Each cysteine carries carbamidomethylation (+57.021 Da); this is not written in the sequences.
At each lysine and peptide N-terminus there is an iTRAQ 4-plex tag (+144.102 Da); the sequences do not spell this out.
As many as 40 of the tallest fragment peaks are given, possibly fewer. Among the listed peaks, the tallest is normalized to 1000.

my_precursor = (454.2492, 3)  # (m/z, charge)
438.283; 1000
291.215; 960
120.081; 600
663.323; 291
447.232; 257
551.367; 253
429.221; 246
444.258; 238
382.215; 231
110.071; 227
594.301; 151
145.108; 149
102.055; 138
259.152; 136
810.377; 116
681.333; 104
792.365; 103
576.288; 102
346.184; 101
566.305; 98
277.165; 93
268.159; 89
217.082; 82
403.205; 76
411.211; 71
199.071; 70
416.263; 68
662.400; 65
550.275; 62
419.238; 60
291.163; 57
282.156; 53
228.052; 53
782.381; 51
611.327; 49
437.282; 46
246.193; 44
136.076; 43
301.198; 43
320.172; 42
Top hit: NSTFSELFK - 99%
PTMs: only the fixed ones
Calculated mass: 1359.7278 Da
Precursor mass error: -1.5 ppm
Matched intensity: 76%
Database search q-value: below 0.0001
Assigned peaks: 291.215 y(1), 438.283 y(2), 551.367 y(3), 259.152 b(1), 346.184 b(2), 447.232 b(3), 594.301 b(4), 681.333 b(5), 810.377 b(6), 662.400 y(4)-H2O, 429.221 b(3)-H2O, 576.288 b(4)-H2O, 663.323 b(5)-H2O, 792.365 b(6)-H2O, 419.238 a(3), 566.305 a(4), 782.381 a(6), 199.071 int SE-H2O, 217.082 int SE, 102.055 imm E, 120.081 imm F, 145.108 cleaved tag

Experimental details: The sample was sourced from Mus musculus. The protease used was trypsin. MS used: Q Exactive.